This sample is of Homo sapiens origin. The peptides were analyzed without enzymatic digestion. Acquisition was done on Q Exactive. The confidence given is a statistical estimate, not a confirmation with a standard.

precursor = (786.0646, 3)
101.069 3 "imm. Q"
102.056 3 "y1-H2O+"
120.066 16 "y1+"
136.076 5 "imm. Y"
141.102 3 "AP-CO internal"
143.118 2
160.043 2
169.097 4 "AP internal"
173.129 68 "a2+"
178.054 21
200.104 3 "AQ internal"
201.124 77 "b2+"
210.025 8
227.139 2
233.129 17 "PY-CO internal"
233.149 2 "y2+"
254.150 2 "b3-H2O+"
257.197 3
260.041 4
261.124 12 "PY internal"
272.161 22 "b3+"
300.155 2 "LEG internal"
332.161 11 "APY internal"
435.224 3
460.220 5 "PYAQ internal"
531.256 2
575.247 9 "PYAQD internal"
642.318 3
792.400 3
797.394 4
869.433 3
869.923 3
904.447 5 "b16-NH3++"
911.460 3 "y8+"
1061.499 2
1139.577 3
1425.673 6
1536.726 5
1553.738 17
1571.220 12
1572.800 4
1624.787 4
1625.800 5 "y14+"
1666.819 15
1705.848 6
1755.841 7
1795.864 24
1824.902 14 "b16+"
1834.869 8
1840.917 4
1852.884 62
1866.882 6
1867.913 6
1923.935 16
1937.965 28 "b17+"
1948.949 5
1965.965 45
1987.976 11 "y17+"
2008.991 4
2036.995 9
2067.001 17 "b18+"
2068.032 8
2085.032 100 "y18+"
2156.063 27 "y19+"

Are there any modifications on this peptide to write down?
No reportable modification.

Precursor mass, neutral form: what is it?
Applying (m/z − 1.00728) × 3 yields 2355.172 Da.

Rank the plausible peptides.
SLAPYAQDTQEKLNHQLEGLT (99%)

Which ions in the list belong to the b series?
b2, b3, b16, b17 and b18.

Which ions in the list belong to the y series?
y1, y2, y8, y14, y17, y18 and y19.

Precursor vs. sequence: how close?
Expected m/z 786.0642; deviation +0.6 ppm.

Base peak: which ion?
Assignment for m/z 2085.032: y18+, i.e. the last 18 residues (PYAQDTQEKLNHQLEGLT), charge 1+.